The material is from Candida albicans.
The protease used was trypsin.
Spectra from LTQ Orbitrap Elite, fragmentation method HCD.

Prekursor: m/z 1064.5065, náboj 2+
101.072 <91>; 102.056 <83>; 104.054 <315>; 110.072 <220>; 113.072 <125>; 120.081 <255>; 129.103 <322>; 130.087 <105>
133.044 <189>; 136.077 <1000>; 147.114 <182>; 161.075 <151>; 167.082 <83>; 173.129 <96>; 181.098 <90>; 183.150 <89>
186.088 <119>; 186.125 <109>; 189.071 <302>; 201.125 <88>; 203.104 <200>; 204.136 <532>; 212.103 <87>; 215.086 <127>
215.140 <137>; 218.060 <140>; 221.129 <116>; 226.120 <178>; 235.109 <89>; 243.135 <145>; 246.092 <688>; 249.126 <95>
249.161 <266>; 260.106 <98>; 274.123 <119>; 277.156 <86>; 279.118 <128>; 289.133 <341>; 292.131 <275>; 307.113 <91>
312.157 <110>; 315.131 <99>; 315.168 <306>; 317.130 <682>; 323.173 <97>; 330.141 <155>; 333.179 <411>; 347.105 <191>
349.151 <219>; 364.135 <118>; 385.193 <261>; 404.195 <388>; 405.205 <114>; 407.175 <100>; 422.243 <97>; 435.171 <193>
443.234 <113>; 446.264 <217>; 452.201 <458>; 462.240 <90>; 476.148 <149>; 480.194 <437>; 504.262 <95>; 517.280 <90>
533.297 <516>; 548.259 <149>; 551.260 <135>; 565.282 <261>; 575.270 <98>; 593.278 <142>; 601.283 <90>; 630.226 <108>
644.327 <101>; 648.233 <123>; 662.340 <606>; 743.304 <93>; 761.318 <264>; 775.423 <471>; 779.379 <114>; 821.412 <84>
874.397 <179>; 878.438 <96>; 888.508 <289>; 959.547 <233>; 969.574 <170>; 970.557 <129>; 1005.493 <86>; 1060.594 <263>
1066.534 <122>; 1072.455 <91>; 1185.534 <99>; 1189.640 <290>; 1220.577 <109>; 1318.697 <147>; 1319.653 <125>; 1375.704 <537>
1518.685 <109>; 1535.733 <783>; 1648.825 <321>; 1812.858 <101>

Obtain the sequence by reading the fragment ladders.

The precursor ion at m/z 1064.5065 carries charge 2+, so its neutral mass is 2126.998 Da.

y ladder as read from the C-terminus, with water plus a proton (19.018) as the base:
y1 147.114: +128.096 = K
y2 204.136: +57.022 = G
y3 333.179: +129.043 = E
y4 446.264: +113.085 = L/I
y5 533.297: +87.033 = S
y6 662.340: +129.043 = E
y7 775.423: +113.083 = L/I
y8 888.508: +113.085 = L/I
y9 959.547: +71.039 = A
y10 1060.594: +101.047 = T
y11 1189.640: +129.046 = E
y 1375.704: +186.064 = a gap that fits W, or A + D, or E + G (order open)
y 1535.733: +160.029 = C(+57.02)
y 1648.825: +113.092 = L/I
From the last y ion up to MH+: 479.18 = a stretch of undetermined residues

Here is the b series, read from the N-terminus and starting from a proton (1.007):
b2 189.071: +188.064 = a gap that fits G + M, or S + T (order open)
b3 246.092: +57.021 = G
b4 317.130: +71.038 = A
b5 480.194: +163.064 = Y
b6 593.278: +113.084 = L/I

Sequence with mass gaps: (188.064 Da)GAYLC[Carbamidomethyl](186.064 Da)ETALLESLEGK. Mass does not tell L from I, so L stands for either.

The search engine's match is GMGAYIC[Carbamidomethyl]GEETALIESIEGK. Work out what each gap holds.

GM weighs 188.062, for the gap of 188.064.
GE weighs 186.064, for the gap of 186.064.
The whole peptide comes to 2126.986 Da, against 2126.998 measured.

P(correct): 99%
Peak identities: 147.114 y1, 204.136 y2, 333.179 y3, 446.264 y4, 533.297 y5, 662.340 y6, 775.423 y7, 888.508 y8, 959.547 y9, 1060.594 y10, 1189.640 y11, 1375.704 y13, 1535.733 y14, 1648.825 y15, 189.071 b2, 246.092 b3, 317.130 b4, 480.194 b5, 593.278 b6, 129.103 y1-H2O, 130.087 y1-NH3, 186.125 y2-H2O, 315.168 y3-H2O, 644.327 y6-H2O, 575.270 b6-H2O, 161.075 a2, 289.133 a4, 452.201 a5, 565.282 a6, 173.129 int. SI-CO, 201.125 int. SI, 215.140 int. IE-CO, 218.060 int. C[Carbamidomethyl]G, 235.109 int. AY, 243.135 int. IE, 249.161 int. YI-CO, 260.106 int. MGA, 274.123 int. IC[Carbamidomethyl], 277.156 int. YI, 292.131 int. GAY, 347.105 int. C[Carbamidomethyl]GE, 476.148 int. C[Carbamidomethyl]GEE, 102.056 immonium E, 104.054 immonium M, 133.044 immonium C(cam), 136.077 immonium Y